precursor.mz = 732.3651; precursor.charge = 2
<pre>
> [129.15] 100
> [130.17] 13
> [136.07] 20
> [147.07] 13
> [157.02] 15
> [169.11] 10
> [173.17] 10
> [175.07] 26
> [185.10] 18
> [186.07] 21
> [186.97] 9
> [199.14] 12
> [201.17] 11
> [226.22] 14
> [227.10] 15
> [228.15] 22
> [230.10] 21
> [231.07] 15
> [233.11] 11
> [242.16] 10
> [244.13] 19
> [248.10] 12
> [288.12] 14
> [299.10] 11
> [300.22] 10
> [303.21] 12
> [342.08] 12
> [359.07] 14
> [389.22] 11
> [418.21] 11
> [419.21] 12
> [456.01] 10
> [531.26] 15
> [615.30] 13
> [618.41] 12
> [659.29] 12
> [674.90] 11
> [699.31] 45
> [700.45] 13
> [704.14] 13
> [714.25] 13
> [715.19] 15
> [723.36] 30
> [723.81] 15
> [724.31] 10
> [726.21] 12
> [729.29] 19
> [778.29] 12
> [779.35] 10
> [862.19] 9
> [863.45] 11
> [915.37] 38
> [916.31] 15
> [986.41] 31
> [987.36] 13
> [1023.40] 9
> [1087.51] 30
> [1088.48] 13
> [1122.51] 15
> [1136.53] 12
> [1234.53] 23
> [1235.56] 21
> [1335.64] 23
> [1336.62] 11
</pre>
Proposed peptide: KTFTAWCNSHLR
Probability: 99%
Alternative assignments: nothing close
Monoisotopic mass: 1462.7140 Da | Precursor error: +1.2 ppm | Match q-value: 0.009 | Residues whose order the peaks leave open: C7-H10
Fragment annotation: 157.02 y1-H2O | 175.07 y1 | 230.10 b2 | 288.12 y2 | 359.07 b3-H2O | 531.26 b5-H2O | 723.36 p-H2O++ | 729.29 y6 | 915.37 y7 | 916.31 y7 isotope | 986.41 y8 | 987.36 y8 isotope | 1087.51 y9 | 1088.48 y9 isotope | 1234.53 y10 | 1235.56 y10 isotope | 1335.64 y11 | 1336.62 y11 isotope

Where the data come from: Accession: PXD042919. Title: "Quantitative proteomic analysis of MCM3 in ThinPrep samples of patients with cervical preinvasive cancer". Source organism: Homo sapiens. Conditions of this sample: material: cervical cytology cells (ThinPrep liquid-based sample); method: Orbitrap Fusion Lumos, DDA. Peptides were produced with trypsin as the protease. Fragments were measured at unit resolution, so match them within 0.5 m/z.